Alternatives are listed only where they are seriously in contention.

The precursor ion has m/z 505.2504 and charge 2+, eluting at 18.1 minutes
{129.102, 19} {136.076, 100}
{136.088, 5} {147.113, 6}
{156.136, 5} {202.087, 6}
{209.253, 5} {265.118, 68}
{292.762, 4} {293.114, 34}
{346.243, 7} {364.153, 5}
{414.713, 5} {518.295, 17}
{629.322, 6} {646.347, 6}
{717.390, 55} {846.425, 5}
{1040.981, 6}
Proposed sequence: YEAQGDKAK (confidence 99%)
PTMs: none; Theoretical neutral mass: 1008.4876 Da; Explained intensity: 91%; Protein: Vacuolar protein sorting-associated protein 4B (VPS4B, O75351); Taxon: Homo sapiens; Precursor neutral mass: 1008.486 Da; Residues whose order the peaks leave open: G5-D6, K7-A8
Fragment ions: y1-H2O at 129.102; Imm-Y at 136.076; y1 at 147.113; a2 at 265.118; b2 at 293.114; y3 at 346.243; b3 at 364.153; y8-H2O++ at 414.713; y5 at 518.295; y6-NH3 at 629.322; y6 at 646.347; y7 at 717.390; y8 at 846.425

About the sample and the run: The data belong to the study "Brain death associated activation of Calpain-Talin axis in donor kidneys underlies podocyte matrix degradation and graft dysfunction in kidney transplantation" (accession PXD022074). This one is from Homo sapiens. The sample: run type: fraction series; material: kidney cortex biopsy, pooled; fraction: gel slice 13. Digest: trypsin. What were the spectra measured on? Q Exactive HF.